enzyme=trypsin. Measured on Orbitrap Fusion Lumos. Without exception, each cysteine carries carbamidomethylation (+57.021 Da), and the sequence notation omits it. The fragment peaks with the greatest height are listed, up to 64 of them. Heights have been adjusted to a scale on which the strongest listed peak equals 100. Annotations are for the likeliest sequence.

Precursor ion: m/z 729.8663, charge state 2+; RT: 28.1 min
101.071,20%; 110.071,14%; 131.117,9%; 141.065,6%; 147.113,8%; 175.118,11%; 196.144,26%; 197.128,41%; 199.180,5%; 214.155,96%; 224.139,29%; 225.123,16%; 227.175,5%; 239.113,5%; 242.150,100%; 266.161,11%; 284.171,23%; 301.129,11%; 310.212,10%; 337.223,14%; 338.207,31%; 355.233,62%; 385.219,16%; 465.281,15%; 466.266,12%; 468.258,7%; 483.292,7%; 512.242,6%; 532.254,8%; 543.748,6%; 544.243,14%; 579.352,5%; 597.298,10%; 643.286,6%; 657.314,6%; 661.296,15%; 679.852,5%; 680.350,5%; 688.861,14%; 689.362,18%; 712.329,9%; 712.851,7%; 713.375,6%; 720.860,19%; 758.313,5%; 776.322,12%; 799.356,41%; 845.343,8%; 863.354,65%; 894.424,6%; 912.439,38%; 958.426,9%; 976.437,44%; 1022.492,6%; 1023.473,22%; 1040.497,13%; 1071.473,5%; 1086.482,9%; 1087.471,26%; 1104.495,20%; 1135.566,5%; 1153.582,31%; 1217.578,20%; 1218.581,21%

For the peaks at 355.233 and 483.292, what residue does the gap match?
The separation is 128.059, consistent with glutamine (Q) at residue mass 128.059.

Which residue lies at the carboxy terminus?
K, lysine.

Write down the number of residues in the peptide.
Peptide length = 12 residues.

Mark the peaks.
- 101.071: a1
- 110.071: immonium H
- 147.113: y1
- 199.180: int. LL-CO
- 214.155: a2
- 224.139: b2-H2O
- 225.123: b2-NH3
- 227.175: int. LL
- 239.113: int. TH
- 242.150: b2
- 266.161: y2-H2O
- 284.171: y2
- 337.223: b3-H2O
- 338.207: b3-NH3
- 355.233: b3
- 385.219: y3
- 465.281: b4-H2O
- 466.266: b4-NH3
- 468.258: y4-CH4SO
- 483.292: b4
- 532.254: y4
- 543.748: y9-H2O^2+
- 544.243: y9-NH3^2+
- 579.352: b5-NH3
- 597.298: y5-CH4SO
- 643.286: y5-H2O
- 661.296: y5
- 712.329: y6-CH4SO
- 720.860: parent-H2O^2+
- 758.313: y6-H2O
- 776.322: y6
- 799.356: y7-CH4SO
- 845.343: y7-H2O
- 863.354: y7
- 912.439: y8-CH4SO
- 958.426: y8-H2O
- 976.437: y8
- 1040.497: y9-CH4SO
- 1086.482: y9-H2O
- 1087.471: y9-NH3
- 1104.495: y9
- 1153.582: y10-CH4SO
- 1217.578: y10
- 1218.581: y10 iso1

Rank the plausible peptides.
  QLLQLSDEM[Oxidation]THK | secure

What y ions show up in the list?
y1, y2, y3, y4, y5, y6, y7, y8, y9 and y10.

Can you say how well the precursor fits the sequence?
The calculated m/z is 729.8665, so the error is -0.3 ppm.

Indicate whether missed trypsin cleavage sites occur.
No missed cleavages.

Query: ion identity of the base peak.
The signal at m/z 242.150 corresponds to b2, namely the first 2 residues (QL), charge 1+.